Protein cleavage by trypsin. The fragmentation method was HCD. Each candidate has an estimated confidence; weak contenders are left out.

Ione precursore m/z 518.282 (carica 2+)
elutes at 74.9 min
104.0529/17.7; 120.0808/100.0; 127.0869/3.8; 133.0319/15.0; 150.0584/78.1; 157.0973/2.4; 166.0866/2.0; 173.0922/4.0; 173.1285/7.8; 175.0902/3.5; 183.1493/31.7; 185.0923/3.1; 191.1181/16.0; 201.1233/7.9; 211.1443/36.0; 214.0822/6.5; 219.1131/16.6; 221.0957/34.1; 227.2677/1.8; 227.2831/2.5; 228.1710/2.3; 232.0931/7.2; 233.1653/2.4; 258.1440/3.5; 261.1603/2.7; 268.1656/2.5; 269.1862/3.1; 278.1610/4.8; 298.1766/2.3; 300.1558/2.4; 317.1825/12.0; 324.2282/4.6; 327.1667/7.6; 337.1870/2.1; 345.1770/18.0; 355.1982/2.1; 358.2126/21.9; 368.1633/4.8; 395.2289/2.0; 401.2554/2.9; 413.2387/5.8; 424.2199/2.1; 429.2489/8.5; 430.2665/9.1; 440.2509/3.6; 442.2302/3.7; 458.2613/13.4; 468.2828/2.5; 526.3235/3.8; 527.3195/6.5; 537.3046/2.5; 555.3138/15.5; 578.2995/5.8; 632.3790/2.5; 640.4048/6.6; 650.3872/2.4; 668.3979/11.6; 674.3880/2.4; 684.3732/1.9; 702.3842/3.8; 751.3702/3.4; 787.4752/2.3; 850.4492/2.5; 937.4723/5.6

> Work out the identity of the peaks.
150.0584 (y1); 221.0957 (y2); 368.1633 (y3); 578.2995 (y5); 201.1233 (b2); 345.1770 (b4); 458.2613 (b5); 555.3138 (b6); 668.3979 (b7); 327.1667 (b4-H2O); 440.2509 (b5-H2O); 537.3046 (b6-H2O); 650.3872 (b7-H2O); 173.1285 (a2); 317.1825 (a4); 430.2665 (a5); 527.3195 (a6); 640.4048 (a7); 183.1493 (int. LP-CO); 191.1181 (int. FA-CO); 211.1443 (int. LP); 214.0822 (int. SSG-H2O); 219.1131 (int. FA); 232.0931 (int. SSG); 233.1653 (int. IF-CO); 258.1440 (int. SGL); 261.1603 (int. IF); 268.1656 (int. GLP); 324.2282 (int. LPI); 355.1982 (int. SGLP); 358.2126 (int. PIF); 429.2489 (int. PIFA); 104.0529 (imm. M); 120.0808 (imm. F)

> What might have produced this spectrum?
{"ISSGLPIFAM": 0.99}